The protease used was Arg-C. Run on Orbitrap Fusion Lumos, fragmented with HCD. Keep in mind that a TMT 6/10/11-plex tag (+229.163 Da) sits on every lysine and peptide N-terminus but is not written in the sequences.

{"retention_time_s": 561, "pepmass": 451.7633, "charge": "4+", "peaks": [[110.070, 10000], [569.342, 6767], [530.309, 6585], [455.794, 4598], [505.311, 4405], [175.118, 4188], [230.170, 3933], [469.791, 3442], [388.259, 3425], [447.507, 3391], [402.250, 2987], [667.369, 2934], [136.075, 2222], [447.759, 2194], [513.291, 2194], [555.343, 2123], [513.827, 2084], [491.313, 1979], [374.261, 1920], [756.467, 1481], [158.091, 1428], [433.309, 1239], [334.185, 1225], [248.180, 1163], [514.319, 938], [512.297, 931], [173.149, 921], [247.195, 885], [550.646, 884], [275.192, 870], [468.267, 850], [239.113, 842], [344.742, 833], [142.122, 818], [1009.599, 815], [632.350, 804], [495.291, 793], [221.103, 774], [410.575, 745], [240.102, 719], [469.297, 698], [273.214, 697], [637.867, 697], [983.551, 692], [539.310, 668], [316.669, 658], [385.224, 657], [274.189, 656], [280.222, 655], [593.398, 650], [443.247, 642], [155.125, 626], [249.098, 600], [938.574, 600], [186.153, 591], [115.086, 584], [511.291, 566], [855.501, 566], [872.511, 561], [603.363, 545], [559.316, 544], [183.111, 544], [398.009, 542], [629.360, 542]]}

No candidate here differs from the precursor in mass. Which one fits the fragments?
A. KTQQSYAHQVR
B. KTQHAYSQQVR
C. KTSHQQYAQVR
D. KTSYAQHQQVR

D, sequence KTSYAQHQQVR.

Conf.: 0.99
Assignments: 110.07 [imm. H]; 569.34 [b6 2+]; 530.31 [y4]; 505.31 [b5 2+]; 175.12 [y1]; 230.17 [intact tag]; 469.79 [b4 2+]; 388.26 [b3 2+]; 447.51 [precursor-NH3 4+]; 402.25 [y3]; 667.37 [y5]; 136.08 [imm. Y]; 447.76 [precursor-NH3 4+ M+1]; 158.09 [y1-NH3]; 334.19 [y5 2+]; 512.30 [y4-H2O]; 468.27 [b8 3+]; 344.74 [b2 2+]; 1009.60 [b5]; 637.87 [b7 2+]; 385.22 [y3-NH3]; 274.19 [y2]; 938.57 [b4]; 629.36 [b7-NH3 2+]